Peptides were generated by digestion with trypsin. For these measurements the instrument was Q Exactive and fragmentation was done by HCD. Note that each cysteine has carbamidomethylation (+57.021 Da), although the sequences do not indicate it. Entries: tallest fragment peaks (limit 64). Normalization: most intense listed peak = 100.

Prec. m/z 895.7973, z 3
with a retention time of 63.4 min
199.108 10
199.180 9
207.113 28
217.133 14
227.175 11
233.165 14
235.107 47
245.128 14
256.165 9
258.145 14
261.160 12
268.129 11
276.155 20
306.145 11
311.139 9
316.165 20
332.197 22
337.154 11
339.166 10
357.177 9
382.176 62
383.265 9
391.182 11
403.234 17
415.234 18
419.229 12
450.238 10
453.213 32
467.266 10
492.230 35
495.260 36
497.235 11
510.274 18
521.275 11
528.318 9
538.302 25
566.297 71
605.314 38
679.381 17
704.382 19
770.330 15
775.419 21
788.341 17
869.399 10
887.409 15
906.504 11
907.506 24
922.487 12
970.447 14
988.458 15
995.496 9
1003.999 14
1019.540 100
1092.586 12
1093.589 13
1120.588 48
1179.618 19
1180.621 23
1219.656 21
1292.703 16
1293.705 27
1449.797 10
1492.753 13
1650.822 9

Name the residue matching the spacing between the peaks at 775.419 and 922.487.
Here the gap is 147.068, a match for phenylalanine (F) with its residue mass of 147.068.

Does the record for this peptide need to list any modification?
None.

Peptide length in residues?
Number of residues: 26.

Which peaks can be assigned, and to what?
y2 +EK 276.16, y3 +D 391.18, y4 +T 492.23, y5 +I 605.31, y6 +V 704.38, y7 +A 775.42, y8 +F 922.49, y9 +P 1019.54, y9²⁺ 510.27, y10 +T 1120.59, y11 +V 1219.66, y14 +GSE 1492.75, y16 +GT 1650.82, y20²⁺ 1004.00, b2 +AY 235.11, b3 +F 382.18, b4 +I 495.26, b5 +A 566.30, b6 +I 679.38, y2-H2O 258.15, a2 207.11, a4 467.27, a5 538.30, internal PT 199.11, internal PF-CO 217.13, internal FI-CO 233.17, internal PF 245.13, internal FI 261.16, internal YF 311.14, internal PFA 316.17, internal FIA 332.20, internal PTSA 357.18, internal PFAV 415.23, internal PFAVI 528.32

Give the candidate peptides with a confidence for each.
- AYFIAIPTSAGTGSEVTPFAVITDEK (0.99)